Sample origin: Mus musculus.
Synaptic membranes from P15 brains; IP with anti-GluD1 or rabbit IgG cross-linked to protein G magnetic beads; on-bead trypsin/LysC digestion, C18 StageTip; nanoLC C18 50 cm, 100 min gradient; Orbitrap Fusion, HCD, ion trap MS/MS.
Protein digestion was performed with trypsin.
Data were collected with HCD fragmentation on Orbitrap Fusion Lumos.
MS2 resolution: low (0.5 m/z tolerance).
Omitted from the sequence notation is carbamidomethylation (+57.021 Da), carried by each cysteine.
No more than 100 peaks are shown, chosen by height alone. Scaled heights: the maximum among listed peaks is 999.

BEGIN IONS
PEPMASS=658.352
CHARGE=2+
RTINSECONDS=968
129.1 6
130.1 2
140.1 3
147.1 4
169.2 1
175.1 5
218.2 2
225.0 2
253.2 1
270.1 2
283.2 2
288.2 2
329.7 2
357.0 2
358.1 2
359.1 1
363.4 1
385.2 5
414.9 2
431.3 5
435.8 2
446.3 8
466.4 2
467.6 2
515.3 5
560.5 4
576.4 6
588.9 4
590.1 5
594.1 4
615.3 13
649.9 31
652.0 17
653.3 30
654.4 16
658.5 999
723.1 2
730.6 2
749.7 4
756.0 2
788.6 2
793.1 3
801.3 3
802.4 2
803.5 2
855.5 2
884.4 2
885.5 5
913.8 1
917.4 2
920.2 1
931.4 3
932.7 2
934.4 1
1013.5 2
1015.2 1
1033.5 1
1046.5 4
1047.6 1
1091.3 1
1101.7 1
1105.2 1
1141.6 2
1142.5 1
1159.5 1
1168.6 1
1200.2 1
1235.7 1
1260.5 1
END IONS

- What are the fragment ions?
  175.1 [y1], 431.3 [y3], 560.5 [y4], 931.4 [y7], 466.4 [y7^2], 1046.5 [y8], 270.1 [b2], 385.2 [b3], 885.5 [b7], 1013.5 [b8], 1141.6 [b9], 253.2 [b2-NH3], 1047.6 [y8 13C], 1142.5 [b9 13C]

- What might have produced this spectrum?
  - LRDEIEEKQR (99%)

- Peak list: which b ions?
  b2, b3, b7, b8 and b9.

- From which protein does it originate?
  Kinesin heavy chain isoform 5C (Kif5c, P28738), residues 720 to 729 (shared; other genes: 2).

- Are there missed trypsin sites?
  missed=2; after R2 and K8.

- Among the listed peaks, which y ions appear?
  y1, y3, y4, y7 and y8.